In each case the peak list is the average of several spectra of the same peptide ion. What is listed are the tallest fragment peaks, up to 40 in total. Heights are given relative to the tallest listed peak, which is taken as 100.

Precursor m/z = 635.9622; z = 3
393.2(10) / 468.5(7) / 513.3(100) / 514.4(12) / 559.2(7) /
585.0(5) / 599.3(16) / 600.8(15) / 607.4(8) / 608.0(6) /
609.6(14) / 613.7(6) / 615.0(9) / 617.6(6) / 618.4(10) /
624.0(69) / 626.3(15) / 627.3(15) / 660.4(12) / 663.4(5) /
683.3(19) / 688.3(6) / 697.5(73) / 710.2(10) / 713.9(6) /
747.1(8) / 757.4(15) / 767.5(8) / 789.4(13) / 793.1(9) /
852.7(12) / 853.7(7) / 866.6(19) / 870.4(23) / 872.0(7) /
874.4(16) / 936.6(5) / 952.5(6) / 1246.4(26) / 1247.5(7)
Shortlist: {"SAYASTM[+15.9949]ELM[+15.9949]EFPQIR": "high"}
Modified residues: oxidation on M7 and oxidation on M10 | Molecular formula: C82H128N20O28S2 | Calculated mass: 1904.8648 Da | Bonds covered: 10 of 15 | Source protein: Probable ATP-citrate synthase subunit 1 (SPBC1703.07, Q9P7W3) | Position in protein: 97-112 | Residues the ladder does not order: S1-A2, M7-L9, P13-I15
Peak labels:
393.2(10) (b4) / 468.5(7) (unknown) / 513.3(100) (y4) / 514.4(12) (y4 M+1) / 559.2(7) (b10++) /
585.0(5) (unknown) / 599.3(16) (unknown) / 600.8(15) (unknown) / 607.4(8) (unknown) / 608.0(6) (unknown) /
609.6(14) (unknown) / 613.7(6) (unknown) / 615.0(9) (b11-H2O++) / 617.6(6) (unknown) / 618.4(10) (unknown) /
624.0(69) (b11++) / 626.3(15) (unknown) / 627.3(15) (unknown) / 660.4(12) (y5) / 663.4(5) (y10++) /
683.3(19) (unknown) / 688.3(6) (b12-H2O++) / 697.5(73) (b12++) / 710.2(10) (b7-H2O) / 713.9(6) (y11++) /
747.1(8) (unknown) / 757.4(15) (y12++) / 767.5(8) (unknown) / 789.4(13) (y6) / 793.1(9) (y13++) /
852.7(12) (unknown) / 853.7(7) (unknown) / 866.6(19) (b15++) / 870.4(23) (unknown) / 872.0(7) (unknown) /
874.4(16) (y14++) / 936.6(5) (y7) / 952.5(6) (unknown) / 1246.4(26) (b11) / 1247.5(7) (b11 M+1)

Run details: The sample was prepared from Schizosaccharomyces pombe. Ions fragmented via CID. Expect fragment mass errors of up to 0.5 m/z.